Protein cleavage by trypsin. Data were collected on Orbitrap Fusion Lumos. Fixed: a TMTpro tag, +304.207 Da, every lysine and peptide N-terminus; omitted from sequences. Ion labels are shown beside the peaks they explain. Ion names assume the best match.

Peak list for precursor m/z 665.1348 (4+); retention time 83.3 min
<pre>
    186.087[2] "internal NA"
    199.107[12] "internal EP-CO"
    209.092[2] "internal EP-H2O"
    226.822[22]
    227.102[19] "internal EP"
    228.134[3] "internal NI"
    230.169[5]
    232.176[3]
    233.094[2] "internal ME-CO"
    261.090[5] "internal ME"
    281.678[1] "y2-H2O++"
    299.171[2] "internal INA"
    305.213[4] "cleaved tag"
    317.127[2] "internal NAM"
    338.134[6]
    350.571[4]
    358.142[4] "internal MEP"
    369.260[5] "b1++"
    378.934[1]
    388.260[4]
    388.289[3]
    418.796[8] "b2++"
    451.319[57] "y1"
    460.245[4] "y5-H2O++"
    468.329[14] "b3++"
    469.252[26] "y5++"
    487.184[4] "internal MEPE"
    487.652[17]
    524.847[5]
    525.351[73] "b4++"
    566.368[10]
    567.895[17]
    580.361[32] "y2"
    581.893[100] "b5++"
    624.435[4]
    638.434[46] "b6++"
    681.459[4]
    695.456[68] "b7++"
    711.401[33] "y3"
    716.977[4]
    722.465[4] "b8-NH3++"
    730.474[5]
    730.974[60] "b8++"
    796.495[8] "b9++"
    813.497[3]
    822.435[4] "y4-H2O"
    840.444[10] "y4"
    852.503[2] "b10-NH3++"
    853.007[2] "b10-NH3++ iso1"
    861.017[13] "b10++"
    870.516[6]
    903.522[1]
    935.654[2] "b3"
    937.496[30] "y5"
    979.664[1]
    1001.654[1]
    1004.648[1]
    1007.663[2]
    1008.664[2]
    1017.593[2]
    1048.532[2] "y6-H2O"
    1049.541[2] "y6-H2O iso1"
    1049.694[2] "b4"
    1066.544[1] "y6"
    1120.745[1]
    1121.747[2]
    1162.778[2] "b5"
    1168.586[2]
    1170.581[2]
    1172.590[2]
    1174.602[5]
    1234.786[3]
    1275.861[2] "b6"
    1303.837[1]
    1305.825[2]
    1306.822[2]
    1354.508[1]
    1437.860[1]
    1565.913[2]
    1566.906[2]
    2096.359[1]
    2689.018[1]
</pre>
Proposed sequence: KVVNIINAMEPEMEK (confident)
Elemental formula: C99[13C]21H204N22[15N]6O33S2 | Error: -0.5 ppm | Matched intensity: 80% | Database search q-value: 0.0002 | Residues the ladder does not order: none